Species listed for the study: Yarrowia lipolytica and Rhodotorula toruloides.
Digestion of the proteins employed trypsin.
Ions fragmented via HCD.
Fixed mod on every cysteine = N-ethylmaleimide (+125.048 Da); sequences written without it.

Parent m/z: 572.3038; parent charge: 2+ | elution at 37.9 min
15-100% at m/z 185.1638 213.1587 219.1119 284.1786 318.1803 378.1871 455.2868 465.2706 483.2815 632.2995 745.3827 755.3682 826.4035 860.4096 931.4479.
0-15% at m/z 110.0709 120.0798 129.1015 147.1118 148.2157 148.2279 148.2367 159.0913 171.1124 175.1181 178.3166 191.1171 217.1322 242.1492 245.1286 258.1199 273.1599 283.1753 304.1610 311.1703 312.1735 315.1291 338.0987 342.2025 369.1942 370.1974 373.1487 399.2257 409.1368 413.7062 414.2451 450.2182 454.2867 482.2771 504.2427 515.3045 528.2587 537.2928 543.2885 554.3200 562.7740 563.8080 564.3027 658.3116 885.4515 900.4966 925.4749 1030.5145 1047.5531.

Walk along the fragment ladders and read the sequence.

Precursor record: m/z 572.3038 | charge 2+ | neutral mass 1142.593 Da.

y series, reading in from the C-terminus, initial value water plus a proton (19.018):
y1 175.1181: +156.1003 = R
y2 304.1610: +129.0429 = E
y4 504.2427: +200.0817 = possibly A + E
y5 632.2995: +128.0568 = Q
y6 745.3827: +113.0832 = L/I
y7 860.4096: +115.0269 = D
y8 931.4479: +71.0383 = A
y9 1030.5145: +99.0666 = V
The gap from the last y ion to the whole peptide (MH+) is 113.09, which corresponds to L/I

b-ion series, N-terminus onward, starting at 1.007 (a proton):
b2 213.1587: +212.1514 = possibly L/I + V
b(n) 399.2257: +186.0670 = possibly W, or A + D, or E + G

Putting the steps together: LVADLQ[gap 200.0817]ER. This is not a full sequence. L is written for L/I.

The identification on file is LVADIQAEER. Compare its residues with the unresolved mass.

Gap 200.0817 -> AE (200.080)
Whole peptide: calculated 1142.593 Da, measured 1142.593.

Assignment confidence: 99%
Matched peaks:
* 931.4479 = y8
* 185.1638 = a2
* 213.1587 = b2
* 632.2995 = y5
* 745.3827 = y6
* 860.4096 = y7
* 1030.5145 = y9
* 175.1181 = y1
* 504.2427 = y4
* 304.1610 = y2
* 399.2257 = b4
Another precursor seems to contribute: AFVAPDEAPAR (2+, m/z 572.29): b2 219.1119, b3 318.1803, y4 414.2451, y5 543.2885, y6 658.3116, y7 755.3682, y8 826.4035, y9 925.4749